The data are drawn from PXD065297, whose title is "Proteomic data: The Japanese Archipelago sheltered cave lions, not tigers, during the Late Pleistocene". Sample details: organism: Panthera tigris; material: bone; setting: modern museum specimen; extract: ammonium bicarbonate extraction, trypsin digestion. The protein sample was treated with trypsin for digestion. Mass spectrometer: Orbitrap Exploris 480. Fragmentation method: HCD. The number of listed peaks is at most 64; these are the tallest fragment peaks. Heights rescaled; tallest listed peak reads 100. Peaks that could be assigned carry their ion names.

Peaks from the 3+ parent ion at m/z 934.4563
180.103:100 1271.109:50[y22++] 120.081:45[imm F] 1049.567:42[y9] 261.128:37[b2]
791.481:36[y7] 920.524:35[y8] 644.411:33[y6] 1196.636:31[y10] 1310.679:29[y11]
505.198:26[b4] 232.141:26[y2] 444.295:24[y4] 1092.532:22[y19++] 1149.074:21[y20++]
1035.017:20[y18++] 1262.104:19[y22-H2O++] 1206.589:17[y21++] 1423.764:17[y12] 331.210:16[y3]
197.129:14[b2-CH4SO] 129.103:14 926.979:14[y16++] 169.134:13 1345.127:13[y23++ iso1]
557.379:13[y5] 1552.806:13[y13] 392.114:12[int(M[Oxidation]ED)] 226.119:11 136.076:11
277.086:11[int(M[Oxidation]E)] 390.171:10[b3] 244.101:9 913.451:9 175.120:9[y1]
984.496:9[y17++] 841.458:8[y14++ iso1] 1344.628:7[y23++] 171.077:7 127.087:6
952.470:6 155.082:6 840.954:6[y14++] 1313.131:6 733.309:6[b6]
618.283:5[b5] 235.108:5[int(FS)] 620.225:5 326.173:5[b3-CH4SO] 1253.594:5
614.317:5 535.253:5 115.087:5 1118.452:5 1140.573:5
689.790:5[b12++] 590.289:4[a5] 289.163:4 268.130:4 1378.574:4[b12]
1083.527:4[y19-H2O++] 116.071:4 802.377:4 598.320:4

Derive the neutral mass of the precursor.
M = (m/z − 1.00728) × 3 = 2800.347 Da.

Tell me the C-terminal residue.
Arginine (R).

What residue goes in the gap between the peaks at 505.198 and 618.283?
Peak-to-peak difference 113.085; matches leucine or isoleucine (L/I), residue mass 113.084.

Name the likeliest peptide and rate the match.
{"IM[Oxidation]EDLDTN[Deamidated]GDKELNFEEFSILVGR": "90%"}

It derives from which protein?
Protein S100 (S100A9, A0A8C9D4T6, Panthera leo), residues 62 to 85 (not unique: other genes encoding it, 1).